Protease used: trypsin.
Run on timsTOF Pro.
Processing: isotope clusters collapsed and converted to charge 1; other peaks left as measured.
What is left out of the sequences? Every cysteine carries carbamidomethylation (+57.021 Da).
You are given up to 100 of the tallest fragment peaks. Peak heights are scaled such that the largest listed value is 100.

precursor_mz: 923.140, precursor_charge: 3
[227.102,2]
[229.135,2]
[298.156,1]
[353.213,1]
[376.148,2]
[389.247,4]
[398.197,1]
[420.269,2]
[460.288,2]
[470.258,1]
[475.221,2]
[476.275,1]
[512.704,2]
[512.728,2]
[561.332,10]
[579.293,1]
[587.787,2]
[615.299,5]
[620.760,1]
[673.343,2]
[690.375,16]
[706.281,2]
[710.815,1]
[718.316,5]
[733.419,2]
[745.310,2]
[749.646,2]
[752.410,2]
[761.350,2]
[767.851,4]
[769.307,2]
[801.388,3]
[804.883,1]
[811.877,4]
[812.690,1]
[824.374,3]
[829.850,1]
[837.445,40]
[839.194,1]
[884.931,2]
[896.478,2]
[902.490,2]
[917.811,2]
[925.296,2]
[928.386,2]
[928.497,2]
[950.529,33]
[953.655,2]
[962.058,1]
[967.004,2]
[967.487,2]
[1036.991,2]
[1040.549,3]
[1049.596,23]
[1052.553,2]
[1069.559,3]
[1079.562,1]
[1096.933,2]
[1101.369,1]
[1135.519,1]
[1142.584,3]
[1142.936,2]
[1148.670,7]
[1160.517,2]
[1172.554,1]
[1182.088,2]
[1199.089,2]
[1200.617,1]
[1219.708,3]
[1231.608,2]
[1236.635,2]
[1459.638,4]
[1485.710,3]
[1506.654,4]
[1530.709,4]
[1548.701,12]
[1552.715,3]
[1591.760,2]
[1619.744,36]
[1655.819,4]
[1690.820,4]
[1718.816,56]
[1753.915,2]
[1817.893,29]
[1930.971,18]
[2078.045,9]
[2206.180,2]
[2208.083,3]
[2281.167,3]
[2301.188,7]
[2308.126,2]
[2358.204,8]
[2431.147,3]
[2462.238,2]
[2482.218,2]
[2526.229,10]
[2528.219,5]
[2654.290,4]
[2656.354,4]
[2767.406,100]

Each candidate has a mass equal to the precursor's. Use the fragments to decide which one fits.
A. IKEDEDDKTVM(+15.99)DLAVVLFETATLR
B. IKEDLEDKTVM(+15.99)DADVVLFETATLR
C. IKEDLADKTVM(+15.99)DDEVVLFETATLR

Candidate A.

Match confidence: very high
Identified fragments: y3 at 389.247; y4 at 460.288; y5 at 561.332; y6 at 690.375; y7 at 837.445; y8 at 950.529; y9 at 1049.596; y10 at 1148.670; y11 at 1219.708; y21^2+ at 1199.089; y22 at 2526.229; y23 at 2654.290; b5 at 615.299; b12^2+ at 718.316; b13 at 1548.701; b14 at 1619.744; b15 at 1718.816; b16 at 1817.893; b17 at 1930.971; b18 at 2078.045; b20 at 2308.126; y6-17 at 673.343; y22-64 at 2462.238; b3-18 at 353.213; b13-18 at 1530.709; b22-18^2+ at 1231.608; a14 at 1591.760; a15 at 1690.820; p at 2767.406; internal VM(+15.99)DL at 475.221